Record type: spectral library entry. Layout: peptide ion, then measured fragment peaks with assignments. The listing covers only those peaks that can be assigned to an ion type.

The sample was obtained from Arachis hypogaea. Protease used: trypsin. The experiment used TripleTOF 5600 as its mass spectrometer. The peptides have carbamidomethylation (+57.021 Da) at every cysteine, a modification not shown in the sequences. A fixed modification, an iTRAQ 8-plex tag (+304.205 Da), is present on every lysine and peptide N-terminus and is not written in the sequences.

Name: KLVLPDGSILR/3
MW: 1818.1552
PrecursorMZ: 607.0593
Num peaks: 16
175.118 493 y1
270.108 155 internal-PDG
271.181 169 y2-NH3
305.211 310 cleaved tag
545.346 999 y5
660.374 195 y6
737.516 662 b1
740.394 148 y7-NH3
757.416 250 y7
822.588 155 a2
850.602 431 b2
921.660 137 a3
949.658 263 b3
969.558 103 y9
1062.749 161 b4
1082.653 177 y10
How sure: high, 99%

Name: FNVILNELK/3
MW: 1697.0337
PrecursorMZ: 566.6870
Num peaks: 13
357.179 126 internal-LNE
424.289 119 a1
451.320 835 y1
452.283 399 b1
538.330 153 a2
564.402 217 y2
637.406 252 a3
665.396 999 b3
693.448 104 y3
778.474 336 b4
790.459 82 y4-NH3
891.571 111 b5
920.567 194 y5
How sure: high, 99%

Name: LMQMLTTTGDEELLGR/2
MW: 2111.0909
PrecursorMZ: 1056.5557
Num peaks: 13
175.119 524 y1
390.307 474 a1
418.289 614 b1
458.313 591 y4
549.346 661 b2
699.380 475 y6-NH3
716.393 723 y6
808.427 984 b4
921.504 593 b5
1048.059 521 p-NH3 2+
1090.546 999 y10
1304.664 910 y12
1435.691 462 y13
How sure: high, 99%